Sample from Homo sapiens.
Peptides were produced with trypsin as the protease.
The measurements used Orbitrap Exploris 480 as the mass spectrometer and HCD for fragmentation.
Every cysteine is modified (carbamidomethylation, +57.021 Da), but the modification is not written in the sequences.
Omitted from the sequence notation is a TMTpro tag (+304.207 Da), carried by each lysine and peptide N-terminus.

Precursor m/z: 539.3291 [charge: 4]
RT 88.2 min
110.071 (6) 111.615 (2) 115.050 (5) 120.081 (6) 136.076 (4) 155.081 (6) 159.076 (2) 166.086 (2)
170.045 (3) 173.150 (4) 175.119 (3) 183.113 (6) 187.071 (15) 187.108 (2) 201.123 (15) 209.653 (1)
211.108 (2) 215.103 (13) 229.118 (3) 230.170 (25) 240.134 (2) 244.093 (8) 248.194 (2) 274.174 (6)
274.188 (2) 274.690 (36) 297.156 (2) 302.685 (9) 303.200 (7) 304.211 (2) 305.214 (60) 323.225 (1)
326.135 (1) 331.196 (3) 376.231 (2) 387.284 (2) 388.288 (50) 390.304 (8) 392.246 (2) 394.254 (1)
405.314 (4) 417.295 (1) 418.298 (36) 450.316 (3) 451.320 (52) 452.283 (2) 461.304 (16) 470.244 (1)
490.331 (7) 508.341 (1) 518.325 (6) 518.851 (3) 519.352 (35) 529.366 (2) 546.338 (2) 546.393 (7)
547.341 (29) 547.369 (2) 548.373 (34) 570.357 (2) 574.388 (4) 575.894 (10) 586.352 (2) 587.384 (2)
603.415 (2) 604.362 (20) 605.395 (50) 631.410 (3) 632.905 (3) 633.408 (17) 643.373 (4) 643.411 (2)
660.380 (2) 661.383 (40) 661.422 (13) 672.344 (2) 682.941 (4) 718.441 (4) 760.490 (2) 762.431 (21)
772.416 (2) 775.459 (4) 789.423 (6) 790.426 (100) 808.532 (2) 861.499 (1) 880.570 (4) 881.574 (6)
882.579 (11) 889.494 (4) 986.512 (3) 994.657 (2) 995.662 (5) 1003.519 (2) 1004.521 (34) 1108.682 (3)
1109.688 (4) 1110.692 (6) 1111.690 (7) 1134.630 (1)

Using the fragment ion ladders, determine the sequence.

Converting the precursor at m/z 539.3291 (4+) to neutral mass gives 2153.287 Da.

y ladder, read from the C-terminal end, beginning with water plus a proton (19.018):
y1 451.320: +432.302 = K(+304.21)
y2 548.373: +97.053 = P
y3 605.395: +57.022 = G
Step from the last y ion to MH+: 1548.90 = an unresolved gap

Reading the b ions from the N-terminus, with a proton (1.007) as the start:
b1 418.298: +417.291 = L/I with the terminal +304.21
b2 547.341: +129.043 = E
b3 604.362: +57.021 = G
b4 661.383: +57.021 = G
b5 790.426: +129.043 = E
b6 889.494: +99.068 = V
b7 1004.521: +115.027 = D

Joining the ladders at b 1004.521 and y 605.395: 545.39 = tentatively K(+304.21) + L/I, order unknown

These singly charged ions give only part of the sequence: LEGGEVD{545.39}GPK. Read L as L or I.

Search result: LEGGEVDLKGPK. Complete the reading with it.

LK(tmtpro) accounts for the 545.39 gap (calc. 545.386).
Its calculated mass is 2153.288 Da, and the precursor gives 2153.287.

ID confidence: very high
Fragment annotation:
y1 +K: 451.320
y2 +P: 548.373
y2++: 274.690
y3 +G: 605.395
y3++: 303.200
y4++ +K: 519.352
y5++ +L: 575.894
y6++ +D: 633.408
y7++ +V: 682.941
b1 +L: 418.298
b2 +E: 547.341
b3 +G: 604.362
b4 +G: 661.383
b5 +E: 790.426
b6 +V: 889.494
b7 +D: 1004.521
b9++ +LK: 775.459
y3-H2O: 587.384
b3-H2O: 586.352
b4-H2O: 643.373
b5-H2O: 772.416
b7-H2O: 986.512
a1: 390.304
a5: 762.431
a6: 861.499
internal GG: 115.050
internal GP: 155.081
internal EG-CO: 159.076
internal EG: 187.071
internal VD-CO: 187.108
internal EV-CO: 201.123
internal EV-H2O: 211.108
internal VD: 215.103
internal EV: 229.118
internal EGG: 244.093
internal KG: 490.331
internal LK: 546.393
internal LKG: 603.415
internal DLK: 661.422
internal DLKG: 718.441
internal VDLK: 760.490
intact tag: 305.214